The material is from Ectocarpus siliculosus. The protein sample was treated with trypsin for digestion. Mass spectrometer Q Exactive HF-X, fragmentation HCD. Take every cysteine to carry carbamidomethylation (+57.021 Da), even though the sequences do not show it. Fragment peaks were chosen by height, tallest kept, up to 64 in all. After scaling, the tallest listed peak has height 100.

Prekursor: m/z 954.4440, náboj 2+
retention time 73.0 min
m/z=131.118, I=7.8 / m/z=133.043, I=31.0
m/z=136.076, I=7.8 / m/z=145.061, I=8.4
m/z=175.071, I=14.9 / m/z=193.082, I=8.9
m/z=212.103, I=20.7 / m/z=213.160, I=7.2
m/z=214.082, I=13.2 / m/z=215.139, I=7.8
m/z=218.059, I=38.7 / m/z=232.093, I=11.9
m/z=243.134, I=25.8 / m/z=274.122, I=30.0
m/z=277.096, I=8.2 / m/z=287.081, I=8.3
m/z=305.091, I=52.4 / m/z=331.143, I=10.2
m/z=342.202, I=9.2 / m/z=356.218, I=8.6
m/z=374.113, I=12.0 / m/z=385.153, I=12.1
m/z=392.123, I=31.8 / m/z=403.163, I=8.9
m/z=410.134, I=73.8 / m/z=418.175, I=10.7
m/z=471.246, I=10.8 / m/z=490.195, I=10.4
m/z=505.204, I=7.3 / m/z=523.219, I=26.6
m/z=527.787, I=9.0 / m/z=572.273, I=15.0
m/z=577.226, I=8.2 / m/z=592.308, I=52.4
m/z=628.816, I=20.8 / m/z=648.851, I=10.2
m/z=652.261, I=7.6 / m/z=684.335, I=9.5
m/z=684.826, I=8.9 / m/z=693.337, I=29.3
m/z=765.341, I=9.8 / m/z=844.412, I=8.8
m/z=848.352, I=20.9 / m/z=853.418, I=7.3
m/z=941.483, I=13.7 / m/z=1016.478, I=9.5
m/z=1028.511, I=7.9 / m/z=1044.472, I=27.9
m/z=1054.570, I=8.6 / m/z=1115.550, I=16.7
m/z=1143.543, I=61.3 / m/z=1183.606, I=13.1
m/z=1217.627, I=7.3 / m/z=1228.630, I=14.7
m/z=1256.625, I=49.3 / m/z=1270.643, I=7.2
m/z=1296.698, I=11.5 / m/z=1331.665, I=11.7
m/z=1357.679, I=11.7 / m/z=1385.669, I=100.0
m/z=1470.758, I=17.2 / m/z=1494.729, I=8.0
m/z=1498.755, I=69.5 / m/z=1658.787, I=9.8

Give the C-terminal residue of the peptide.
Serine, symbol S.

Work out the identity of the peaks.
ion	m/z
y2+ +SS	193.08
y4+ +CG	410.13
y5+ +L	523.22
y6+ +E	652.26
y7+ +L	765.34
y12+	1331.67
y13+ +Y	1494.73
y15++ +PN	853.42
b5+	577.23
b7+ +DR	848.35
b9+ +PV	1044.47
b10+ +V	1143.54
b10++	572.27
b11+ +L	1256.63
b11++	628.82
b12+ +E	1385.67
b12++	693.34
b13+ +L	1498.76
b14+ +C	1658.79
y3-H2O+	232.09
y4-H2O+	392.12
y5-H2O+	505.20
y15-H2O++	844.41
b12-H2O++	684.34
b12-NH3++	684.83
a2+	175.07
a9+	1016.48
a10+	1115.55
a11+	1228.63
a12+	1357.68
a13+	1470.76
GS internal	145.06
PN internal	212.10
VL internal	213.16
LE-CO internal	215.14
CG internal	218.06
LE internal	243.13
LC internal	274.12
CGS-H2O internal	287.08
CGS internal	305.09
LCG internal	331.14
VLE internal	342.20
LEL internal	356.22
ELC-H2O internal	385.15
ELC internal	403.16
LCGS internal	418.18
PNYD internal	490.20
imm(C(cam))	133.04
imm(Y)	136.08

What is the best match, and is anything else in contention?
DSPNYDRPVVLELCGSS, high, 99%

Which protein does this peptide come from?
Uncharacterized protein (Esi_0103_0021, D8LCE7), residues 413 to 429.

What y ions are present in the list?
y2, y4, y5, y6, y7, y12, y13 and y15.

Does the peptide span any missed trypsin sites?
Missed sites: 0.

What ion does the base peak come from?
The peak at m/z 1385.669 is the ion b12+, which here means the first 12 residues (DSPNYDRPVVLE), charge 1+.